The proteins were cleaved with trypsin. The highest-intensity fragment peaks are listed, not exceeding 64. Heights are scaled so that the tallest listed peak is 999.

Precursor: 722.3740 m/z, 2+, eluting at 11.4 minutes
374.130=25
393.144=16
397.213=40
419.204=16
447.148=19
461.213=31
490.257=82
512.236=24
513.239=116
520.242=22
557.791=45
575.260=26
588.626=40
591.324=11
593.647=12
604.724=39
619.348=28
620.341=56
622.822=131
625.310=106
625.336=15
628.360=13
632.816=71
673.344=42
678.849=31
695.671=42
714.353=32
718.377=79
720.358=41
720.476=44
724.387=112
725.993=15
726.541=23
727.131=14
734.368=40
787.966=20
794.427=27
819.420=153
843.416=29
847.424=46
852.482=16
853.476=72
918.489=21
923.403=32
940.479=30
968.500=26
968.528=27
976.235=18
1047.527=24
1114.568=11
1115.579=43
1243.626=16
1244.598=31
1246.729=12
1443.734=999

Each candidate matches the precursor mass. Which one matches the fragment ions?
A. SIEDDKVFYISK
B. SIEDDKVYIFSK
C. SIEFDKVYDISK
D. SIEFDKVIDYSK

D - SIEFDKVIDYSK. Series b and y, matched ions: 4 for A, 4 for B, 9 for C and 12 for D.

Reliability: firm, 99%
Explained peaks: 397.21: y3+; 512.24: y4+; 557.79: y9++; 625.31: y5+; 678.85: y11++; 720.36: b6+; 724.39: y6+; 819.42: b7+; 852.48: y7+; 1047.53: b9+; 1114.57: y9+; 1243.63: y10+; 1443.73: parent+